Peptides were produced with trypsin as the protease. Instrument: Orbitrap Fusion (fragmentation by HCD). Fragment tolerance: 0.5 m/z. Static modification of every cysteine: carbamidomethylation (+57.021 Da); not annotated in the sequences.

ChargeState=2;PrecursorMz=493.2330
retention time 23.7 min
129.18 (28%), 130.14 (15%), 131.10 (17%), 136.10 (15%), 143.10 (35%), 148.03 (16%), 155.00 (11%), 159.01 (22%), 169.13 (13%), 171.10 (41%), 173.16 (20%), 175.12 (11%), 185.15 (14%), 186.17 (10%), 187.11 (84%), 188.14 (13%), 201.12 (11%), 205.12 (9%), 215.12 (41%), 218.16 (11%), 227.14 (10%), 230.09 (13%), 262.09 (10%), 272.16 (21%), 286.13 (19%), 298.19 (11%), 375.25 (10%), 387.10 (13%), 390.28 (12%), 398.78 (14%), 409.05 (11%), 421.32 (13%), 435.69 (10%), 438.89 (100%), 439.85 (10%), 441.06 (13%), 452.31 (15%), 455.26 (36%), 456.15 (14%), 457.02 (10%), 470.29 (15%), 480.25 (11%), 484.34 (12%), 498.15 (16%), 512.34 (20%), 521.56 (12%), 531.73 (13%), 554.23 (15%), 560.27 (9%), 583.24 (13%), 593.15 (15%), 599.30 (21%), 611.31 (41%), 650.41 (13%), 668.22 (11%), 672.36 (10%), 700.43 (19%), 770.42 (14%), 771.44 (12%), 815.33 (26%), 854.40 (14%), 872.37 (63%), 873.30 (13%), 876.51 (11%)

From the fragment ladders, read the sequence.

Precursor (2+) at m/z 493.2330: neutral mass 984.451 Da.

y ions read from the C-terminal end; the starting point is water plus a proton (19.018):
y1 148.03: +129.01 = E
y2 205.12: +57.09 = G
y3 262.09: +56.97 = G
y4 375.25: +113.16 = L/I
y5 512.34: +137.09 = H
y6 599.30: +86.96 = S
y7 700.43: +101.13 = T
y8 815.33: +114.90 = D
y9 872.37: +57.04 = G
The gap from the last y ion to the whole peptide (MH+) is 113.09, which corresponds to L/I

b ladder, starting at 1.007 for a proton, read from the N-terminus:
b2 171.10: +170.09 = a gap (could be A + V, or G + L/I, in either order)
b3 286.13: +115.03 = D
b4 387.10: +100.97 = T
b6 611.31: +224.21 = a gap (could be H + S, in either order)

Match = LGDTSHLGGE, mass (calc.) = 984.451 Da. These steps cannot tell L from I.

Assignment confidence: high
Explained peaks: 143.10 a(2); 148.03 y(1); 171.10 b(2); 187.11 y(2)-H2O; 205.12 y(2); 262.09 y(3); 286.13 b(3); 375.25 y(4); 387.10 b(4); 484.34 p-H2O(2+); 512.34 y(5); 599.30 y(6); 611.31 b(6); 700.43 y(7); 815.33 y(8); 854.40 y(9)-H2O; 872.37 y(9); 873.30 y(9) 13C